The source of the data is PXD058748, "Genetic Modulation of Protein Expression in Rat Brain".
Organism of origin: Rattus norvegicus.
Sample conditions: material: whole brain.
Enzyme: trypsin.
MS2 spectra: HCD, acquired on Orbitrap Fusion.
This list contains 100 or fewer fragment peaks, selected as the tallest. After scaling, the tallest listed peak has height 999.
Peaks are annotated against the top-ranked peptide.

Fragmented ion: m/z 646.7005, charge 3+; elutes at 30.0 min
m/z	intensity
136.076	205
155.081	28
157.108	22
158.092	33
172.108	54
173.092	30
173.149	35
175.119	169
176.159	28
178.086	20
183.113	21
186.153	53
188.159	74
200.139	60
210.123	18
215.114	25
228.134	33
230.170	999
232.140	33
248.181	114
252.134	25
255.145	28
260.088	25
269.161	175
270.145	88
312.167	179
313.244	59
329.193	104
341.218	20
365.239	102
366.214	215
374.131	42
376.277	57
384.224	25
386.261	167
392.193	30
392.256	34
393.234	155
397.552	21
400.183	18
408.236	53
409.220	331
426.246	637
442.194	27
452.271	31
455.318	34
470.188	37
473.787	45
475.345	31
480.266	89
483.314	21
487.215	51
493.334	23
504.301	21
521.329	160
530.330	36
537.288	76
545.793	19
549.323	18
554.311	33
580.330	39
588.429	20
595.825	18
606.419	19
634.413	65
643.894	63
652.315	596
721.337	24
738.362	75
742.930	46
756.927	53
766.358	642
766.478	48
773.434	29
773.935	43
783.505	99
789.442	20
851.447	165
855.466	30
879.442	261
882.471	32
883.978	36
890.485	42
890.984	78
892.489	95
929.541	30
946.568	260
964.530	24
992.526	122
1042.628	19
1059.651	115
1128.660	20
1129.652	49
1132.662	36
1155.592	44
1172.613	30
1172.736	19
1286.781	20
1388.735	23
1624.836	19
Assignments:
y1 175.119
y2 232.140
y3 329.193
y4 426.246
y5 783.505
y5^2 392.256
y6 946.568
y6^2 473.787
y7 1059.651
y7^2 530.330
y8 1172.736
y9 1286.781
y9^2 643.894
y12^2 773.434
b1 393.234
b2 480.266
b3 537.288
b4 652.315
b5 766.358
b6 879.442
b7 992.526
b8 1155.592
b9^2 756.927
y1-H2O 157.108
y1-NH3 158.092
y2-NH3 215.114
y3-NH3 312.167
y4-H2O 408.236
y4-NH3 409.220
y5-NH3 766.478
y6-NH3 929.541
y7-NH3 1042.628
a1 365.239
a2 452.271
a5 738.362
a6 851.447
a7 964.530
internal PG 155.081
internal NL-CO 200.139
internal NL 228.134
internal PPG 252.134
internal SGD 260.088
internal NLI 341.218
internal SGDN 374.131
internal GDNL 400.183
internal K(tmt)P 455.318
internal YK(tmt)-CO 493.334
internal YK(tmt) 521.329
internal IYK(tmt) 634.413
Y immonium 136.076
whole tag 230.170
y12^2 M+1 773.935
Likeliest peptide: (tmt)-YSGDNLIYK(tmt)PPGR
P(correct): 0.99
Modified residues: a TMT 6/10/11-plex tag on the N-terminus and a TMT 6/10/11-plex tag on K9
Elemental formula: C83[13C]8H142N20[15N]2O24
Precursor mass error: +1.0 ppm
Explained intensity: 75%
Cleavages seen: 12 of 12
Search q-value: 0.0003
From protein: Endoplasmic reticulum resident protein 44 (Erp44, A6KJF6)
Residues: 204-216
Protein's organism: Rattus norvegicus
Measured neutral mass: 1937.080 Da